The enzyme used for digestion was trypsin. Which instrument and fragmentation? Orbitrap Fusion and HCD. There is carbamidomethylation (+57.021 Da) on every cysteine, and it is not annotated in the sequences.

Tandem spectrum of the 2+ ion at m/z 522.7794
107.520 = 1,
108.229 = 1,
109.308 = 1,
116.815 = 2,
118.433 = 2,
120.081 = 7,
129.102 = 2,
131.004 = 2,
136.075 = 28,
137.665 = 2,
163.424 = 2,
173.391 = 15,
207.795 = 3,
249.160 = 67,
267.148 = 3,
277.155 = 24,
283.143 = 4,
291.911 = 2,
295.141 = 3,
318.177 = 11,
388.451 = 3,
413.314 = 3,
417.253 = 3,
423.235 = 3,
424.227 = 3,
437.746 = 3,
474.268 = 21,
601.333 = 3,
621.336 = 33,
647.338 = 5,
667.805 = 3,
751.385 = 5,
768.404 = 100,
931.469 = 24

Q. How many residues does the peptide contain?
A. The peptide has 9 residues.

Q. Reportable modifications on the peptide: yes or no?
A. No reportable modification.

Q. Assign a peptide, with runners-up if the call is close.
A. LYFFGVGNK 0.99

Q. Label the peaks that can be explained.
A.
- y3, 318.177
- y5, 474.268
- y6, 621.336
- y7, 768.404
- y8, 931.469
- b2, 277.155
- b3, 424.227
- y1-18, 129.102
- y7-17, 751.385
- a2, 249.160
- immonium F, 120.081
- immonium Y, 136.075

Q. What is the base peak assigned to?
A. What appears at m/z 768.404 is y7, namely the last 7 residues (FFGVGNK), charge 1+.

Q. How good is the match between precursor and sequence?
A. From the calculated m/z, 522.7793, an error of +0.2 ppm follows.